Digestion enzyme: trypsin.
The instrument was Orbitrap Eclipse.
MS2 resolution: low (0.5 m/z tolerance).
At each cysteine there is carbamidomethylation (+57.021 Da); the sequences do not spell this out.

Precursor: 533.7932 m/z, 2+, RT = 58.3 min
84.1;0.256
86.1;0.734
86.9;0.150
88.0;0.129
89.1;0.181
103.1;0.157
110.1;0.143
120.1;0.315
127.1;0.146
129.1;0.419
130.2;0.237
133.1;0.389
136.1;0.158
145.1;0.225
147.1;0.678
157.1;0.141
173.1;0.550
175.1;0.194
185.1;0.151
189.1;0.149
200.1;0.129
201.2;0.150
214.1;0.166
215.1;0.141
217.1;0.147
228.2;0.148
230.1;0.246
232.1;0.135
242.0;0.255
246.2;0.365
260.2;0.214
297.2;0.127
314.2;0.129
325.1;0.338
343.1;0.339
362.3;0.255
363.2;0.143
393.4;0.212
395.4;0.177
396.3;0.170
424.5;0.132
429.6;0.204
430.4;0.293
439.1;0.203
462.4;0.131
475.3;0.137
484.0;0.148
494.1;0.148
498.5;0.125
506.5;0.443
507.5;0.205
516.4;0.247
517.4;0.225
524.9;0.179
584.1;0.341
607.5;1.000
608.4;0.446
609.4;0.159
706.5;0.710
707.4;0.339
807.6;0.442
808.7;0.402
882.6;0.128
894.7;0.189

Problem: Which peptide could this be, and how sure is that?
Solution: DGSTVTLFVK, 0.99

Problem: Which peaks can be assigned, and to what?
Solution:
m/z 86.1: Imm-L/I
m/z 120.1: Imm-F
m/z 129.1: y1-H2O
m/z 145.1: a2
m/z 147.1: y1
m/z 173.1: b2
m/z 228.2: y2-H2O
m/z 232.1: a3
m/z 242.0: b3-H2O
m/z 246.2: y2
m/z 260.2: b3
m/z 343.1: b4-H2O
m/z 393.4: y3
m/z 506.5: y4
m/z 524.9: prec-H2O++
m/z 607.5: y5
m/z 608.4: y5 13C
m/z 706.5: y6
m/z 707.4: y6 13C
m/z 807.6: y7
m/z 894.7: y8

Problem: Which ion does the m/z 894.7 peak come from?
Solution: The annotation at m/z 894.7 is y8, which stands for the last 8 residues (STVTLFVK), charge 1+.